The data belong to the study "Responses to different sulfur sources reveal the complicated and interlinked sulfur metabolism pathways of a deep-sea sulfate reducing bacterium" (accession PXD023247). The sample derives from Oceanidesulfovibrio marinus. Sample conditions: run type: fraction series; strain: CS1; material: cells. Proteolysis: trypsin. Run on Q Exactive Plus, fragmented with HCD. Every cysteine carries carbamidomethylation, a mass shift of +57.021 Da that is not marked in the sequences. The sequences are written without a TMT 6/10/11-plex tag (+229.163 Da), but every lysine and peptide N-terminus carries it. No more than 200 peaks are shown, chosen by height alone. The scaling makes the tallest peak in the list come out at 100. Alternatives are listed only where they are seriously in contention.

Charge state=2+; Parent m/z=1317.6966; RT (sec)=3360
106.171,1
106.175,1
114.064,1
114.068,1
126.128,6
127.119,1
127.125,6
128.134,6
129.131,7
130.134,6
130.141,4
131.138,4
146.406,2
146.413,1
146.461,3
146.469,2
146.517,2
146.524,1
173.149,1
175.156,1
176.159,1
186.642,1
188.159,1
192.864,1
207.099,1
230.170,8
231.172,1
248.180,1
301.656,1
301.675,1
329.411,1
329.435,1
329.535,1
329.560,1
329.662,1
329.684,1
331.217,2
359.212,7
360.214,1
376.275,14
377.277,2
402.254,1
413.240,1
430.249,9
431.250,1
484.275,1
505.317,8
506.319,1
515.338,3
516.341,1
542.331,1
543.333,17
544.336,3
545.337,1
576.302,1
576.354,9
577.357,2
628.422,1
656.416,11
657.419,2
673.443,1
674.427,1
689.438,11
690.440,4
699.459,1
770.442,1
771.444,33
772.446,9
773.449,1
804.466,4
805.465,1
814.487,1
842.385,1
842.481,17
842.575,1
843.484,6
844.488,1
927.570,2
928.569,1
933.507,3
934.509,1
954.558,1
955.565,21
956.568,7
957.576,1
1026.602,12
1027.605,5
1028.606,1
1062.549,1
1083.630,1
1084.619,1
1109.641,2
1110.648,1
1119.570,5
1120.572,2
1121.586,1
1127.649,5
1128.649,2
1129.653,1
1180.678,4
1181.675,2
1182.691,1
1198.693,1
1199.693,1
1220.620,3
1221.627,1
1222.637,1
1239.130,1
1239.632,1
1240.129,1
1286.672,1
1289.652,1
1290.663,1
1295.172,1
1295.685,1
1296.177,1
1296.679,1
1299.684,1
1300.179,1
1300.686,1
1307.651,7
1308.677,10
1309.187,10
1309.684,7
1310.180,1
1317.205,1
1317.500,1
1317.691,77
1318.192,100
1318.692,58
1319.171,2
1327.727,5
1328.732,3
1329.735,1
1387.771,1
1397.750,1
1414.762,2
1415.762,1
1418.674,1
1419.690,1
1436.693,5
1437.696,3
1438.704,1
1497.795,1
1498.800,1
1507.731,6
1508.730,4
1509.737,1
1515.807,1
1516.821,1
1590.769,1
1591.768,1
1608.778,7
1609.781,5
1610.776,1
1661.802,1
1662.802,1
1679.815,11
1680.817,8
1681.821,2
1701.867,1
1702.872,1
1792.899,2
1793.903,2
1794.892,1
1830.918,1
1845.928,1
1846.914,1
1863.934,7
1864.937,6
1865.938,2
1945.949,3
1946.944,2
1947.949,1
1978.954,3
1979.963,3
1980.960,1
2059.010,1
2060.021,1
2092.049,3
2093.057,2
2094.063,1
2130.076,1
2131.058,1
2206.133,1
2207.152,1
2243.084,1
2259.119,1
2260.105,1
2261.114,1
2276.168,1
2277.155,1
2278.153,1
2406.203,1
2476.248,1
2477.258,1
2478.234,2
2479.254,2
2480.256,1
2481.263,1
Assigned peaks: y1 +K at 376.28 | y2 +E at 505.32 | y3 +A at 576.35 | y4 +I at 689.44 | y5 +D at 804.47 | y6 +E at 933.51 | y7 +E at 1062.55 | y8 +G at 1119.57 | y9 +T at 1220.62 | y10 +S at 1307.65 | y11 +E at 1436.69 | y12 +A at 1507.73 | y13 +T at 1608.78 | y14 +A at 1679.82 | y15 +I at 1792.90 | y16 +A at 1863.93 | y17 +D at 1978.95 | y18 +L at 2092.05 | y20 +AI at 2276.17 | b1 +E at 359.21 | b2 +A at 430.25 | b3 +I at 543.33 | b4 +L at 656.42 | b5 +D at 771.44 | b6 +A at 842.48 | b7 +I at 955.57 | b8 +A at 1026.60 | b9 +T at 1127.65 | b10 +A at 1198.69 | b11 +E at 1327.73 | b12 +S at 1414.76 | b13 +T at 1515.81 | b15 +GE at 1701.87 | b16 +E at 1830.92 | b17 +D at 1945.95 | b18 +I at 2059.01 | b19 +A at 2130.08 | b20 +E at 2259.12 | y10-H2O at 1289.65 | y11-H2O at 1418.67 | y13-H2O at 1590.77 | y14-H2O at 1661.80 | y16-H2O at 1845.93 | y16-NH3 at 1846.91 | b9-H2O at 1109.64 | b10-H2O at 1180.68 | b13-H2O at 1497.80 | a1 at 331.22 | a2 at 402.25 | a3 at 515.34 | a4 at 628.42 | a6 at 814.49 | a7 at 927.57 | p-H2O++ at 1308.68 | p++ at 1317.69 | int. AILD at 413.24 | tag ion at 230.17 | tag reporter at 126.13 | tag reporter at 127.12 | tag reporter at 127.13 | tag reporter at 128.13 | tag reporter at 129.13 | tag reporter at 130.13 | tag reporter at 130.14 | tag reporter at 131.14 | tag ion iso1 at 231.17 | b1 iso1 at 360.21 | y1 iso1 at 377.28 | b2 iso1 at 431.25 | y2 iso1 at 506.32 | a3 iso1 at 516.34 | b3 iso1 at 544.34 | b3 iso2 at 545.34 | y3 iso1 at 577.36 | b4 iso1 at 657.42 | y4 iso1 at 690.44 | b5 iso1 at 772.45 | b5 iso2 at 773.45 | y5 iso1 at 805.47 | b6 iso1 at 843.48 | b6 iso2 at 844.49 | a7 iso1 at 928.57 | y6 iso1 at 934.51 | b7 iso1 at 956.57 | b7 iso2 at 957.58 | b8 iso1 at 1027.61 | b8 iso2 at 1028.61 | b9-H2O iso1 at 1110.65 | y8 iso1 at 1120.57 | b9 iso1 at 1128.65 | b9 iso2 at 1129.65 | b10-H2O iso1 at 1181.68 | b10 iso1 at 1199.69 | y9 iso1 at 1221.63 | y9 iso2 at 1222.64 | y10-H2O iso1 at 1290.66 | p-H2O++ iso1 at 1309.19 | p-H2O++ iso2 at 1309.68 | p-H2O++ iso3 at 1310.18 | p++ iso1 at 1318.19 | p++ iso2 at 1318.69 | b11 iso1 at 1328.73 | b11 iso2 at 1329.74 | b12 iso1 at 1415.76 | y11 iso1 at 1437.70 | y11 iso2 at 1438.70 | b13-H2O iso1 at 1498.80 | y12 iso1 at 1508.73 | y12 iso2 at 1509.74 | b13 iso1 at 1516.82 | y13-H2O iso1 at 1591.77 | y13 iso1 at 1609.78 | y13 iso2 at 1610.78 | y14-H2O iso1 at 1662.80 | y14 iso1 at 1680.82 | y14 iso2 at 1681.82 | b15 iso1 at 1702.87 | y15 iso1 at 1793.90 | y15 iso2 at 1794.89 | y16 iso1 at 1864.94 | y16 iso2 at 1865.94 | b17 iso1 at 1946.94 | b17 iso2 at 1947.95 | y17 iso1 at 1979.96 | y17 iso2 at 1980.96 | b18 iso1 at 2060.02 | y18 iso1 at 2093.06 | y18 iso2 at 2094.06 | b20 iso1 at 2260.11 | b20 iso2 at 2261.11 | y20 iso1 at 2277.16 | y20 iso2 at 2278.15
Rank 1: EAILDAIATAESTGEEDIAEK, near certain
PTMs: only the fixed ones
Chemical formula: C107[13C]8H190N24[15N]2O43
Calculated monoisotopic mass: 2633.3689 Da
Explained intensity: 93%
Bond coverage: 20 of 20
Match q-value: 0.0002
Protein's organism: Oceanidesulfovibrio marinus
Precursor neutral mass: 2633.379 Da
Residues whose order the peaks leave open: none